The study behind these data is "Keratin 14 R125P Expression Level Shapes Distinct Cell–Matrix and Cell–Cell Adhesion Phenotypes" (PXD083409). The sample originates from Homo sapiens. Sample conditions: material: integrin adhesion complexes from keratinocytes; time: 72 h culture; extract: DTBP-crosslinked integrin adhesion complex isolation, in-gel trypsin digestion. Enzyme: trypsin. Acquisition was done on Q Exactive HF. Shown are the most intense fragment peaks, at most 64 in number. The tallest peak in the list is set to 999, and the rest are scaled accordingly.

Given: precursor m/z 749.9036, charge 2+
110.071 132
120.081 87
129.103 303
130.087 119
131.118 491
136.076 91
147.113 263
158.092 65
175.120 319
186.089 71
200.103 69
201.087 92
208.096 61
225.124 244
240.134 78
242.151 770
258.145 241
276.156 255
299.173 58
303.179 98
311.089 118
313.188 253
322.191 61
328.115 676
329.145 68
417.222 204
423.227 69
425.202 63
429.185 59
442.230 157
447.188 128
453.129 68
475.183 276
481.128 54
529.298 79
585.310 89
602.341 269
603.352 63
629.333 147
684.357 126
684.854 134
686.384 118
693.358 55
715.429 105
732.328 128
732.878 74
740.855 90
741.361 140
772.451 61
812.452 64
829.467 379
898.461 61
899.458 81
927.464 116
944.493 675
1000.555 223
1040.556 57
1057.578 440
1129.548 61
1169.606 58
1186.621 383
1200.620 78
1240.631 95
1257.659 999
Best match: LQAEIDNIK(cam)NQR [0.90]
Modifications: carbamidomethylation on K9
Elemental formula: C62H107N21O22
Mass error: +1.8 ppm
Backbone bonds with an ion: 11 of 11
Protein: Keratin, type II cytoskeletal 7 (KRT7, P08729)
Residues: 318-329
Labelled peaks:
110.071 132 ?
120.081 87 ?
129.103 303 ?
130.087 119 ?
131.118 491 ?
136.076 91 ?
147.113 263 ?
158.092 65 y1-NH3
175.120 319 y1
186.089 71 ?
200.103 69 int. QA
201.087 92 int. AE
208.096 61 ?
225.124 244 b2-NH3
240.134 78 ?
242.151 770 b2
258.145 241 ?
276.156 255 ?
299.173 58 ?
303.179 98 y2
311.089 118 ?
313.188 253 b3
322.191 61 ?
328.115 676 ?
329.145 68 int. QAE
417.222 204 y3
423.227 69 ?
425.202 63 b4-NH3
429.185 59 ?
442.230 157 b4
447.188 128 ?
453.129 68 ?
475.183 276 ?
481.128 54 ?
529.298 79 y8 2+
585.310 89 y4-NH3
602.341 269 y4
603.352 63 ?
629.333 147 y10 2+
684.357 126 y11-H2O 2+
684.854 134 y11-NH3 2+
686.384 118 ?
693.358 55 y11 2+
715.429 105 y5
732.328 128 ?
732.878 74 ?
740.855 90 ?
741.361 140 ?
772.451 61 ?
812.452 64 ?
829.467 379 y6
898.461 61 ?
899.458 81 ?
927.464 116 y7-NH3
944.493 675 y7
1000.555 223 ?
1040.556 57 y8-NH3
1057.578 440 y8
1129.548 61 ?
1169.606 58 y9-NH3
1186.621 383 y9
1200.620 78 ?
1240.631 95 y10-NH3
1257.659 999 y10